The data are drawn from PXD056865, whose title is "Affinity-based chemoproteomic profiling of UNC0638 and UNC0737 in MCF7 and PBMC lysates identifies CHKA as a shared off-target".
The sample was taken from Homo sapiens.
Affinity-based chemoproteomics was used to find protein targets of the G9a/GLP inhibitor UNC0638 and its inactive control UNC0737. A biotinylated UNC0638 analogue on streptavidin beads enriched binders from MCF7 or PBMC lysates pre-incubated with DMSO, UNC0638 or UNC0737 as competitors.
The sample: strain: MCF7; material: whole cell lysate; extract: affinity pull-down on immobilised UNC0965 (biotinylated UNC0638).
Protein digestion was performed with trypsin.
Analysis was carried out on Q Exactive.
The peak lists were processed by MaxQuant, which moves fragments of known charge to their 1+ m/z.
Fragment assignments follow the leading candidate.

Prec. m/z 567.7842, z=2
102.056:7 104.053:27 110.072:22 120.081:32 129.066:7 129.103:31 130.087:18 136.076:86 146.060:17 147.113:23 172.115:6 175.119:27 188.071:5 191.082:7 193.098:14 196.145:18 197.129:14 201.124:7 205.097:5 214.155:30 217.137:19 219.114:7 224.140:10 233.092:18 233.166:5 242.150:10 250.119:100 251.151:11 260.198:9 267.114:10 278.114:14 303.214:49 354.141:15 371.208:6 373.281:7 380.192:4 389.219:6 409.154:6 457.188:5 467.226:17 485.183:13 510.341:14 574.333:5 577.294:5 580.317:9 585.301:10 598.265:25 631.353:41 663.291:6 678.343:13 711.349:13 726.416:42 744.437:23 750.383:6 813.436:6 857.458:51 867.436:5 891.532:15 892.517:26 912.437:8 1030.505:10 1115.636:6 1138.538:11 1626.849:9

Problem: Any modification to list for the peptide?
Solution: No modifications to list.

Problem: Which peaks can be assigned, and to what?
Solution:
147.113 → y1
260.198 → y2
373.281 → y3
510.341 → y4
726.416 → y6
857.458 → y7
278.114 → b2
409.154 → b3
129.103 → y1-H2O
130.087 → y1-NH3
250.119 → a2
354.141 → SEH internal
380.192 → EHL internal
467.226 → SEHL internal
485.183 → MSEH internal
102.056 → imm E
104.053 → imm M
110.072 → imm H
136.076 → imm Y

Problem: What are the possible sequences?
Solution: NYMSEHLLK (secure)

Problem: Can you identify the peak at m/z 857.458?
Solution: The m/z 857.458 peak is y7, meaning the last 7 residues (MSEHLLK), charge 1+.

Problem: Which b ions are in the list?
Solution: b2 and b3.

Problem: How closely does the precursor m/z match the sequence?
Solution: Compared with the calculated m/z (567.7842), the error amounts to -0.1 ppm.

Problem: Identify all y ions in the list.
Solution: y1, y2, y3, y4, y6 and y7.